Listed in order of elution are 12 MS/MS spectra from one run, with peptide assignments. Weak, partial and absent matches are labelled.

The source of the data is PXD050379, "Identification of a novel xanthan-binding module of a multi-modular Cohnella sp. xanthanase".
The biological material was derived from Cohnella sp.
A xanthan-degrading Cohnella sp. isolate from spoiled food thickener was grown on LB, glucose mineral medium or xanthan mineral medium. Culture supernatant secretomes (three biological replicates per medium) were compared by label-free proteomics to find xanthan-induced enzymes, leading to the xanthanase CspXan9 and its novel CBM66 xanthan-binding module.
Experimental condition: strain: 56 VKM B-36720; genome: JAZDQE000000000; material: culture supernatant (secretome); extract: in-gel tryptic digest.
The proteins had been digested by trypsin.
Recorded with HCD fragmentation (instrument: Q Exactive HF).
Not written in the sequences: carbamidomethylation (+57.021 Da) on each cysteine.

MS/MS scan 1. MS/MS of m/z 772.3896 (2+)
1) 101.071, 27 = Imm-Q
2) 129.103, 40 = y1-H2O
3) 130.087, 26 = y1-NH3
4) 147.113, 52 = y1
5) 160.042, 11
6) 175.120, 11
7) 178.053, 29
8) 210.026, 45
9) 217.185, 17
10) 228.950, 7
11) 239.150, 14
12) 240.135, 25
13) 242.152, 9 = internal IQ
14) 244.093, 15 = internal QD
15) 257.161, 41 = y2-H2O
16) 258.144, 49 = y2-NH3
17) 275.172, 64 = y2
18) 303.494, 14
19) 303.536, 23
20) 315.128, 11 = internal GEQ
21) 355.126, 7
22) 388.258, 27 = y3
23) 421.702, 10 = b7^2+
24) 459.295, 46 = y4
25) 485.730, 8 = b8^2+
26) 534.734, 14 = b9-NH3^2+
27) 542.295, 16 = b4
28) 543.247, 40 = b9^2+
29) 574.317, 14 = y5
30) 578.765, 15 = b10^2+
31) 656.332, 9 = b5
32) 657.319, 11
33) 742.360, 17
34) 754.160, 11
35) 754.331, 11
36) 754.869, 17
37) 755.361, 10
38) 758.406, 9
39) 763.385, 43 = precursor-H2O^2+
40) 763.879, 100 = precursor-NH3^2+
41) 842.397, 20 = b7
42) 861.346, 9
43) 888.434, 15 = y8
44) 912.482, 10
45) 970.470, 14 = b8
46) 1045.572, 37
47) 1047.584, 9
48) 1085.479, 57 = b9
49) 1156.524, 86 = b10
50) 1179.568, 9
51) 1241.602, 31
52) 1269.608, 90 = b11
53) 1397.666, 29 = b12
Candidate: (ac)-RETLNGEQDAIQK (25%)

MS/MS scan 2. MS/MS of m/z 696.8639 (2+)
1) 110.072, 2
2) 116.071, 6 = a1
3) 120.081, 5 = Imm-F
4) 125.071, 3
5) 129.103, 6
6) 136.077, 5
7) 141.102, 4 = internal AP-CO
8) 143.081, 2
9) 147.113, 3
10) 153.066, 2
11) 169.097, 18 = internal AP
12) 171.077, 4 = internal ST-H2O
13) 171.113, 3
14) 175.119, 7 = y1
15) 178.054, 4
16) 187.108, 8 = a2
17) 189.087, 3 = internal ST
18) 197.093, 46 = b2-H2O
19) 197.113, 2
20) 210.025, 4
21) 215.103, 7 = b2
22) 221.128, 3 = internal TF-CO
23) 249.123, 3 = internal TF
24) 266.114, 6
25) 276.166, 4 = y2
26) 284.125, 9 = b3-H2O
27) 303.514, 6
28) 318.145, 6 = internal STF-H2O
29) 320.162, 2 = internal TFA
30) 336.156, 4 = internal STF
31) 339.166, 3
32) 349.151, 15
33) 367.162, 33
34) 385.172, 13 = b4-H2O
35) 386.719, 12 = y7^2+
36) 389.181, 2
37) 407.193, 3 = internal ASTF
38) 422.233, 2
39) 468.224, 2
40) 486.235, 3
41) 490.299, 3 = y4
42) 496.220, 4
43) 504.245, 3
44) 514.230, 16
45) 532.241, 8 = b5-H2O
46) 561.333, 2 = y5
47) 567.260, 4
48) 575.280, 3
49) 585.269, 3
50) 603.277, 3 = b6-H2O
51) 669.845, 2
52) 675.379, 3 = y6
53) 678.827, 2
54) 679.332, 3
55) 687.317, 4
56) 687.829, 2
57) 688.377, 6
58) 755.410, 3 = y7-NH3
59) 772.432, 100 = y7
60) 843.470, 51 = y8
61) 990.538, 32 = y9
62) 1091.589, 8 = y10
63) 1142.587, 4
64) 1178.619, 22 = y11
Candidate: (ac)-TASTFAPNATITR (90%)

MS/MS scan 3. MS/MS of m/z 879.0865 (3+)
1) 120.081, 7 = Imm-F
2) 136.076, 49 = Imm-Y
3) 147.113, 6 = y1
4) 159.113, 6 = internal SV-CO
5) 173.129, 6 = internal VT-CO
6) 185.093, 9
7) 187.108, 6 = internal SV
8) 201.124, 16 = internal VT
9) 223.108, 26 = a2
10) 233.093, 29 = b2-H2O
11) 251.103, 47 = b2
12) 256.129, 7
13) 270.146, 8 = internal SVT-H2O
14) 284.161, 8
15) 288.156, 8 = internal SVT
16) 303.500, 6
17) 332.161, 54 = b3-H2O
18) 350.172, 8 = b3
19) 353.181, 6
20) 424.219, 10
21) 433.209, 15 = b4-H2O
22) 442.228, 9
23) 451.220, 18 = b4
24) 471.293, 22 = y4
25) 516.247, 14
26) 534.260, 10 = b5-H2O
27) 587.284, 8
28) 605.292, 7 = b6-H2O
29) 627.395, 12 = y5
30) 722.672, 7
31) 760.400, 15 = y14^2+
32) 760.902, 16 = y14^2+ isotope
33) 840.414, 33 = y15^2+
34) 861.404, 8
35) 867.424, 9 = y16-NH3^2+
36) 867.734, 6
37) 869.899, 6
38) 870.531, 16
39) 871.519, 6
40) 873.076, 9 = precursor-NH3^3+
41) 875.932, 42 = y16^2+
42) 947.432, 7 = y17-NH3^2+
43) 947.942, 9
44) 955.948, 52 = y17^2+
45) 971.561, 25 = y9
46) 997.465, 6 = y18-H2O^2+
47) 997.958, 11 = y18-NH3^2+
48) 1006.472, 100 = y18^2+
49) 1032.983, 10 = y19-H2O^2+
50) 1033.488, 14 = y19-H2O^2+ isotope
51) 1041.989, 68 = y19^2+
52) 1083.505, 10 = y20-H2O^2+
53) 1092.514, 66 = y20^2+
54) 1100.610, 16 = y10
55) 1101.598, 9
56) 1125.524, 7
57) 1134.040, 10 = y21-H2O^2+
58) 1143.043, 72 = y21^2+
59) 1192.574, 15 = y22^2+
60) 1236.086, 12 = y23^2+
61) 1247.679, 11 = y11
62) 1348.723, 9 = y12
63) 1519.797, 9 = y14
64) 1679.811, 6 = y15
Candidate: YSVTTATCACGNTFETGSVRPNIK picked at isotope +1 (99%)

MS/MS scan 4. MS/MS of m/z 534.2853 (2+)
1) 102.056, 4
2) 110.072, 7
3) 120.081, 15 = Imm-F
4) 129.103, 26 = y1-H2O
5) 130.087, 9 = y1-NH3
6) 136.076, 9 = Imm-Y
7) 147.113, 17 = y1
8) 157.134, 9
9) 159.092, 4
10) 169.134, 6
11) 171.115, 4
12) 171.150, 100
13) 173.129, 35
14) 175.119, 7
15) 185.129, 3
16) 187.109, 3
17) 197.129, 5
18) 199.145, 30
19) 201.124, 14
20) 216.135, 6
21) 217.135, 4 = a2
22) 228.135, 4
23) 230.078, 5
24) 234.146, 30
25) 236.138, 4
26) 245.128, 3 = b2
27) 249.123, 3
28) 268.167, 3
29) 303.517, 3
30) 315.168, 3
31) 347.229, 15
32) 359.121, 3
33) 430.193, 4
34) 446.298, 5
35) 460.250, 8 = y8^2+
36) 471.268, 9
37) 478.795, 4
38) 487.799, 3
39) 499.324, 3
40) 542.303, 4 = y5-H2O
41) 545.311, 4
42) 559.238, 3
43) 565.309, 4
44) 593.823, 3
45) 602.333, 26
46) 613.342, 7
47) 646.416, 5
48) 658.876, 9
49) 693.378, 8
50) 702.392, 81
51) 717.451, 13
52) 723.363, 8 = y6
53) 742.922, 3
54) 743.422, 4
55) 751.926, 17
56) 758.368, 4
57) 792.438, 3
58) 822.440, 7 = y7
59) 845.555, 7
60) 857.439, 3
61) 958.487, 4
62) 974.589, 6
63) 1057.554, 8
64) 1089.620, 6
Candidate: FPVYDNAIK picked at isotope +1 (75%)

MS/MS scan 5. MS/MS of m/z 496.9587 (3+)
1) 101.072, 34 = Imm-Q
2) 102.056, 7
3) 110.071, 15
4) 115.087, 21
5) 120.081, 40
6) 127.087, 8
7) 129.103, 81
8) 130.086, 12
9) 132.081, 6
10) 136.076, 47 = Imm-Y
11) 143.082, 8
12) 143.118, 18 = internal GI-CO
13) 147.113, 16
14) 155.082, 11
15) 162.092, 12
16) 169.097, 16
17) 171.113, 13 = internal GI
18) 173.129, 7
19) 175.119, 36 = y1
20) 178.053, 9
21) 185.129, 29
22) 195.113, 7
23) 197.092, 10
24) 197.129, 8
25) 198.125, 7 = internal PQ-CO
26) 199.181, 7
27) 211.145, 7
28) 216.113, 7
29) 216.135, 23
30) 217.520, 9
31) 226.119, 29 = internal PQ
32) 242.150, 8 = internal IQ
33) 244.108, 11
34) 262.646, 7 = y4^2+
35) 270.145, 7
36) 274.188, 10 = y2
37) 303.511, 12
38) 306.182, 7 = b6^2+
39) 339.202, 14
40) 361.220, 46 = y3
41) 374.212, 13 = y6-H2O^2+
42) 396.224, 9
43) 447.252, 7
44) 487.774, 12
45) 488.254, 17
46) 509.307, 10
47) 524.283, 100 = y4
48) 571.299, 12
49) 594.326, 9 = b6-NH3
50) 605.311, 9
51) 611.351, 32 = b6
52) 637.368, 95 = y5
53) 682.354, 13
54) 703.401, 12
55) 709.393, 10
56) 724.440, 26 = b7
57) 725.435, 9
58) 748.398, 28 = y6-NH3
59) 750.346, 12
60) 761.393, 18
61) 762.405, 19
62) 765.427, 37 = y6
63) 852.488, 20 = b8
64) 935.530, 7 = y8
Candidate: SK(me)PQVGIQLYSVR (25%)

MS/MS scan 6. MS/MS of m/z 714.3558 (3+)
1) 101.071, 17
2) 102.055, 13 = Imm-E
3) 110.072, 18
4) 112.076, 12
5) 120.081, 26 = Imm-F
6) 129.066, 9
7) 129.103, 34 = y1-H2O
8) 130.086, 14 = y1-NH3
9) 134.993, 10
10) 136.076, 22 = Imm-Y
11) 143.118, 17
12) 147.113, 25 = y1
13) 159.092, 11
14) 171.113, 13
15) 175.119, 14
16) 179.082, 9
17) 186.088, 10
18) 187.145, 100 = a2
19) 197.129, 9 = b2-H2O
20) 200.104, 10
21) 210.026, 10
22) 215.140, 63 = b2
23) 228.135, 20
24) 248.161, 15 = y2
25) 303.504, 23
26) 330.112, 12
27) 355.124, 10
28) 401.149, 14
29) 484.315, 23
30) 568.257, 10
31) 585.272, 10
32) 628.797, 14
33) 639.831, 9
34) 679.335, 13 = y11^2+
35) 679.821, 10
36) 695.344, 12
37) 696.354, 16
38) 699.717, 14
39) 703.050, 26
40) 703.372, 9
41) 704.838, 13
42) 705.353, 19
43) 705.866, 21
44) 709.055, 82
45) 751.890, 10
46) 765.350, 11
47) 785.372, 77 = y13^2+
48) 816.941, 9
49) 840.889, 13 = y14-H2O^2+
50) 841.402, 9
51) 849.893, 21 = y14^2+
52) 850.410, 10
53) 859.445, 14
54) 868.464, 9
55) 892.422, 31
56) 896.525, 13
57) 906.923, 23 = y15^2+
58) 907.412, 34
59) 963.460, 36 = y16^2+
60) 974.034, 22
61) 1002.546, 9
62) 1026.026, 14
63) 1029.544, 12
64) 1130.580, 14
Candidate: TLLNEPDAYCERVPSFTK picked at isotope +1 (90%)

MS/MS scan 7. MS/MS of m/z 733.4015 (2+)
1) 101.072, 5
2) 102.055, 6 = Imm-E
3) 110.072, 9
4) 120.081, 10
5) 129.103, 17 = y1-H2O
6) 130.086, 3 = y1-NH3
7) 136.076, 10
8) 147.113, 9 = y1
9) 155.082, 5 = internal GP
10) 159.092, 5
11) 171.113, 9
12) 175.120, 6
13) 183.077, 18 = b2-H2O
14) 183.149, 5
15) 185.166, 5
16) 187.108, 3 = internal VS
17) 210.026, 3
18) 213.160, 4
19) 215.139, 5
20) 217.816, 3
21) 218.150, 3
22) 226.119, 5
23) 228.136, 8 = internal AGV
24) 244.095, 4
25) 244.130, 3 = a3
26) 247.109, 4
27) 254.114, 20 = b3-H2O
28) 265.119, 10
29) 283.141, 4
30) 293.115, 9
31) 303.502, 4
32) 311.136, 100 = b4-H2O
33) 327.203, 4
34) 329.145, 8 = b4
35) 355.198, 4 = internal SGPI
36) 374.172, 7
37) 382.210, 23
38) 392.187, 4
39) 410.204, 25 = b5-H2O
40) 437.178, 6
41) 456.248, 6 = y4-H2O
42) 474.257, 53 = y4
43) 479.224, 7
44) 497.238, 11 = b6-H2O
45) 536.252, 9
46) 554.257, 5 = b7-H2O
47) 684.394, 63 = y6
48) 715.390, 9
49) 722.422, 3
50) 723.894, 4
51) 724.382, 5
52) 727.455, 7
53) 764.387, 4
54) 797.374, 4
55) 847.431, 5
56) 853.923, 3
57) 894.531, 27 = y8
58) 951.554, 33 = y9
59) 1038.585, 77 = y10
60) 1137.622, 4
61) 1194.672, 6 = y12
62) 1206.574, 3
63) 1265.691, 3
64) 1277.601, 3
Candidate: (ac)-TGAGVSGPIPLPTEK (45%)

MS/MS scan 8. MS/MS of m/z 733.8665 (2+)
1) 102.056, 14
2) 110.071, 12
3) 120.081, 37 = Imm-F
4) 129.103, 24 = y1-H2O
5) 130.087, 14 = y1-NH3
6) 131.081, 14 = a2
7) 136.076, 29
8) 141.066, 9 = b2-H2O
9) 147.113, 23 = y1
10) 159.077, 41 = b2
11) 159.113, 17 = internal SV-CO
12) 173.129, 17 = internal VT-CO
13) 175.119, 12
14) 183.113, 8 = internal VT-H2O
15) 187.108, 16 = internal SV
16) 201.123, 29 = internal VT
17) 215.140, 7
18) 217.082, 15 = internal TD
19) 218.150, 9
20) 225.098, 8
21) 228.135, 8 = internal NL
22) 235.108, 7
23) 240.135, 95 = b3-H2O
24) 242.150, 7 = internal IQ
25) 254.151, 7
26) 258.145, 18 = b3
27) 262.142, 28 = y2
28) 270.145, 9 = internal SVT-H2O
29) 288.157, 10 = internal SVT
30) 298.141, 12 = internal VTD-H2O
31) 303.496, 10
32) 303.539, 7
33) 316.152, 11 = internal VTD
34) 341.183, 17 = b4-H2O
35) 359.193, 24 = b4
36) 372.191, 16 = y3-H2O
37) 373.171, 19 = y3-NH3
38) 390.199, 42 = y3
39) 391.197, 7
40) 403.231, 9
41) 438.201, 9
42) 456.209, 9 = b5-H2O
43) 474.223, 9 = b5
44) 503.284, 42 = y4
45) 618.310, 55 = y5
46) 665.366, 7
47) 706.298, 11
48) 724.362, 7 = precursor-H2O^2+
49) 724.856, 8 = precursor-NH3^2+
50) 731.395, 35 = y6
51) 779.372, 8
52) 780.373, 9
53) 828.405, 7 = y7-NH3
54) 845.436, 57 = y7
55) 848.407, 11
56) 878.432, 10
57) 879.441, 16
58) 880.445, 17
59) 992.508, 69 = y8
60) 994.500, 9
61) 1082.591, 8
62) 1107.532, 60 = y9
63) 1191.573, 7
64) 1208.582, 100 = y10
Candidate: ASVTDFNLDIQDK picked at isotope +1 (99%)

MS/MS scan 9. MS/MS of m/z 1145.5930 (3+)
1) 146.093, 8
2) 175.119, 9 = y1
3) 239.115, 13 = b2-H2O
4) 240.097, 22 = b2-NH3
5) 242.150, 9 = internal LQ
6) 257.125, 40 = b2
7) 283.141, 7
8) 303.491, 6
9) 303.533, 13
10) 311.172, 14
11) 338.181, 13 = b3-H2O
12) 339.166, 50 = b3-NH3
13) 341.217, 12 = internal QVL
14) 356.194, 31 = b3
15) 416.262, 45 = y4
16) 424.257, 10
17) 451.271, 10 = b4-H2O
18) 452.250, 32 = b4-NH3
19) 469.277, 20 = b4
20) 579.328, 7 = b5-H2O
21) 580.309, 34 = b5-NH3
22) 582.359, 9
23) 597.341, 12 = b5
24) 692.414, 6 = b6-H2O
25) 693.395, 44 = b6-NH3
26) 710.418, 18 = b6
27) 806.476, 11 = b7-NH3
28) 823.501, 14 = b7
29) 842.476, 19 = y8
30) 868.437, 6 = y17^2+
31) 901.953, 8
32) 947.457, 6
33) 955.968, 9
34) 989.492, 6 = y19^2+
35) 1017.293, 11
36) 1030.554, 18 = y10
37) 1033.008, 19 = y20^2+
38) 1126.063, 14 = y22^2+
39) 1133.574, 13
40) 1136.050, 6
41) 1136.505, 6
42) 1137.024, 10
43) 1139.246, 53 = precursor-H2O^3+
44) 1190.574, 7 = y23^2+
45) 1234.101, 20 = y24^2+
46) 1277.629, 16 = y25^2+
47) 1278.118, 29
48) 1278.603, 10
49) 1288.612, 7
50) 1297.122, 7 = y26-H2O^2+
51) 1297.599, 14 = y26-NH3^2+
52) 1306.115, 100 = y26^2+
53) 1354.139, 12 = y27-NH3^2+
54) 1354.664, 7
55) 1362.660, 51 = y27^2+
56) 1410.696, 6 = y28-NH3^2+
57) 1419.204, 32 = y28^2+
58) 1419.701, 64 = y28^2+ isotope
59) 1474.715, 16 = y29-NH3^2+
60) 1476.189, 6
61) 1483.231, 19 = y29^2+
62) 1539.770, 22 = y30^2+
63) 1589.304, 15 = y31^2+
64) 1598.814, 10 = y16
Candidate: QQVLQLLGSSESVSQNHGPSNNVSTPTLDGLAR picked at isotope +1 (99%)

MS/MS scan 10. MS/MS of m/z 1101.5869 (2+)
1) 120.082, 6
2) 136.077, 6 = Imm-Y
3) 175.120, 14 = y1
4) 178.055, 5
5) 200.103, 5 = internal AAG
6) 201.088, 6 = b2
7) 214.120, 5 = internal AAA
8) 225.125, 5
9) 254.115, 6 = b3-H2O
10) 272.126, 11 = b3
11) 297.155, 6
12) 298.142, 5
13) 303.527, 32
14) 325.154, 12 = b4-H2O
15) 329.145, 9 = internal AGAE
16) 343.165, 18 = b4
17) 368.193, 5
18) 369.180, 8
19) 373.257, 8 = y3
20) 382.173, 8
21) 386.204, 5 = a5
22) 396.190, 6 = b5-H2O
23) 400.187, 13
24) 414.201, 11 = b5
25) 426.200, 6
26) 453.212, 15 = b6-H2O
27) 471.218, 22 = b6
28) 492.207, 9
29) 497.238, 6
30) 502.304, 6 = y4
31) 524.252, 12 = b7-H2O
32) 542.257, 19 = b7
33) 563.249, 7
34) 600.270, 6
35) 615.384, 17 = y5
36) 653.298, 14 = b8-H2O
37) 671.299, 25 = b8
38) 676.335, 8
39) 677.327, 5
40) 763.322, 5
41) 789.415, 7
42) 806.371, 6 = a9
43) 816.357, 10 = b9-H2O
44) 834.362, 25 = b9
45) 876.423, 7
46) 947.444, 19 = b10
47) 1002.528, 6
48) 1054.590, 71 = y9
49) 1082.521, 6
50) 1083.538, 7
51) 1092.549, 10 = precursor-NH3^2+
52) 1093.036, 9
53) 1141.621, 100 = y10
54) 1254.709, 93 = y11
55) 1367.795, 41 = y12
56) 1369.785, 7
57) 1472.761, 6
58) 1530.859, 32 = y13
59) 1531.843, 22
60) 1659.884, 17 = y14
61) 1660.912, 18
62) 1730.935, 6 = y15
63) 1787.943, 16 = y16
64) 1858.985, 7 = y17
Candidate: EAAAAGAEYIISPNLDLEVVR picked at isotope +1 (99%)

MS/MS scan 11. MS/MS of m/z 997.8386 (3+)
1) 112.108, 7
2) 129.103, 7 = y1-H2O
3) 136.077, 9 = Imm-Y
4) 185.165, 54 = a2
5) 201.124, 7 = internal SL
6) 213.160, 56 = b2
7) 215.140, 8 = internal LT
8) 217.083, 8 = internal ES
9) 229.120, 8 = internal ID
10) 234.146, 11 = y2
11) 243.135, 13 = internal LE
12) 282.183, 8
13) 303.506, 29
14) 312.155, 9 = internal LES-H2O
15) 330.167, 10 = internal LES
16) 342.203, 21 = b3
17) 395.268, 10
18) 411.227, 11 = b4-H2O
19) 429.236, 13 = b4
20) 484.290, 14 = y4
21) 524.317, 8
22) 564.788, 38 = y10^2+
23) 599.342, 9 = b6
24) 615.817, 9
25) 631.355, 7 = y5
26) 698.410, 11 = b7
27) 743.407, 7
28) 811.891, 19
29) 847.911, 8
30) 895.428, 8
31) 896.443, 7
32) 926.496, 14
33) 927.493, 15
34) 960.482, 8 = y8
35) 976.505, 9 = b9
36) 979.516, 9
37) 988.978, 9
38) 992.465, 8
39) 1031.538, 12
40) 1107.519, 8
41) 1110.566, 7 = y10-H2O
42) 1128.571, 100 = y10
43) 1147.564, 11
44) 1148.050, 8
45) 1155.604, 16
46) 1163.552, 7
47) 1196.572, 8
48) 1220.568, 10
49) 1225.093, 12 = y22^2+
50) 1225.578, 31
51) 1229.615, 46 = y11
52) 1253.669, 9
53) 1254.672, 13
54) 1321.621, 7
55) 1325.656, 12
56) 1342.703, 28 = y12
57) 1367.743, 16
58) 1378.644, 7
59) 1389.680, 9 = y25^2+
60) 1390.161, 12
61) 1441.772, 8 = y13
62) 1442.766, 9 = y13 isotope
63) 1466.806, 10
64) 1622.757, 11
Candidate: VLESLGVDYIDESEVLTPADDVFHISK picked at isotope +1 (99%)

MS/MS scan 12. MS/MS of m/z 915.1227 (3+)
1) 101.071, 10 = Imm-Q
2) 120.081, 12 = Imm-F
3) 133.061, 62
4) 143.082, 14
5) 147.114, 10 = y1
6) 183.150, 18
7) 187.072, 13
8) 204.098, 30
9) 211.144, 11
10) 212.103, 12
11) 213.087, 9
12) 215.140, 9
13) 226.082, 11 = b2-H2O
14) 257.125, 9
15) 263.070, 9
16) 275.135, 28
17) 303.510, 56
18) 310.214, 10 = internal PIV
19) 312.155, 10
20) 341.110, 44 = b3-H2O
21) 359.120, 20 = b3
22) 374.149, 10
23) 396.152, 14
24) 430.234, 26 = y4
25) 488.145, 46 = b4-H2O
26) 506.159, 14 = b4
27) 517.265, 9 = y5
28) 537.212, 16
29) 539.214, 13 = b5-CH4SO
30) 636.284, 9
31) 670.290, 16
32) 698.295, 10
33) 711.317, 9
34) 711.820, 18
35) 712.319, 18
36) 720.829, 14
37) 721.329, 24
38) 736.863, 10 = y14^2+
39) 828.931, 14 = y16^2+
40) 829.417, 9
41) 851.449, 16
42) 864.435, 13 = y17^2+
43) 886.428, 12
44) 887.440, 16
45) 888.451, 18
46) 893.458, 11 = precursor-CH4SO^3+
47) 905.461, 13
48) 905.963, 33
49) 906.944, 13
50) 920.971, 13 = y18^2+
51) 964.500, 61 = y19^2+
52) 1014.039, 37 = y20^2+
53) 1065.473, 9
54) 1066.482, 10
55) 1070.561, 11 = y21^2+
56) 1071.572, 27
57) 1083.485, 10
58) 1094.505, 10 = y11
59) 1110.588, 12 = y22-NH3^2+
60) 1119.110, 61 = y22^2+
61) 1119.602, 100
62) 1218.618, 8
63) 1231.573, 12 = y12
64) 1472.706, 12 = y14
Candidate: ENDM(ox)PIVSLAAIIQHNTSGFASPADK picked at isotope +1 (99%)